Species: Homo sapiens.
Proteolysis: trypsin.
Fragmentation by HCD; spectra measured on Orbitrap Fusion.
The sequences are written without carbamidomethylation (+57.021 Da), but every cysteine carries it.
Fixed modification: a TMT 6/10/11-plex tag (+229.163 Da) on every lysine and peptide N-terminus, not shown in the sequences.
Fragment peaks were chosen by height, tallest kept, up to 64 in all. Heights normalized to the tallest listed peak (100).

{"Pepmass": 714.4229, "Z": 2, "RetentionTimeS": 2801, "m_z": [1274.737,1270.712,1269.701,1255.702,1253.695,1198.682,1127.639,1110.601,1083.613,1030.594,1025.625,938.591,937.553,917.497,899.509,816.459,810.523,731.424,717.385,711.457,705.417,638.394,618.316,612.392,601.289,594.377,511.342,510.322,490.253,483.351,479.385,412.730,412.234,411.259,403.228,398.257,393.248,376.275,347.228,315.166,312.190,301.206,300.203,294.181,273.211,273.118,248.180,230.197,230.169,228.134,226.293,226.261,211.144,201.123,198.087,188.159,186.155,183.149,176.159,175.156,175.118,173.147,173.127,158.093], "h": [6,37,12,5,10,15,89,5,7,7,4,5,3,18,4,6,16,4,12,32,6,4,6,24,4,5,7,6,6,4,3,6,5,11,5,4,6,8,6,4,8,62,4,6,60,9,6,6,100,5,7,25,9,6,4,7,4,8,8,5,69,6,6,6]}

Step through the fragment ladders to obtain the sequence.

The neutral mass is 1426.831 Da for the 2+ precursor at m/z 714.4229.

y ladder from the C-terminus, baseline water + proton = 19.018:
y1 175.118: +156.100 = R
y3 403.228: +228.110 = maybe D + L/I, or E + V, or M + P; order not shown
y4 490.253: +87.025 = S
y5 618.316: +128.063 = Q
y6 717.385: +99.069 = V
y7 816.459: +99.074 = V
y8 917.497: +101.038 = T
y9 1030.594: +113.097 = L/I
y10 1127.639: +97.045 = P
Interval from the last y ion to the full peptide (MH+): 300.20 = A with the terminal +229.16

b series, read from the N-terminus, starting from a proton (1.007):
b1 301.206: +300.199 = A with the terminal +229.16
b2 398.257: +97.051 = P
b3 511.342: +113.085 = L/I
b4 612.392: +101.050 = T
b5 711.457: +99.065 = V
b6 810.523: +99.066 = V
b7 938.591: +128.068 = Q
b8 1025.625: +87.034 = S
From: last b ion; to: whole peptide (MH+ - H2O); difference: 384.20 = a gap, left open

The steps fix APLTVVQS[228.110 Da]R, where a mass stands for residues that they leave open. Each L may be isoleucine.

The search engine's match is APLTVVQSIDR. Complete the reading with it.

228.110: ID, 228.111 by calculation
Peptide mass: 1426.835 Da (calculated).

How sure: 99%
Identified fragments:
158.09	y1-NH3
173.13	int(TV-CO)
175.12	y1
183.15	int(PL-CO)
201.12	int(TV)
211.14	int(PL)
228.13	int(VQ)
230.17	tag ion
273.12	y2-NH3
273.21	a1
294.18	int(PLT-H2O)
301.21	b1
312.19	int(PLT)
315.17	int(VQS)
398.26	b2
403.23	y3
411.26	int(PLTV)
483.35	a3
490.25	y4
511.34	b3
594.38	b4-H2O
601.29	y5-NH3
612.39	b4
618.32	y5
705.42	precursor-H2O++
711.46	b5
717.39	y6
810.52	b6
816.46	y7
917.50	y8
938.59	b7
1025.63	b8
1030.59	y9
1110.60	y10-NH3
1127.64	y10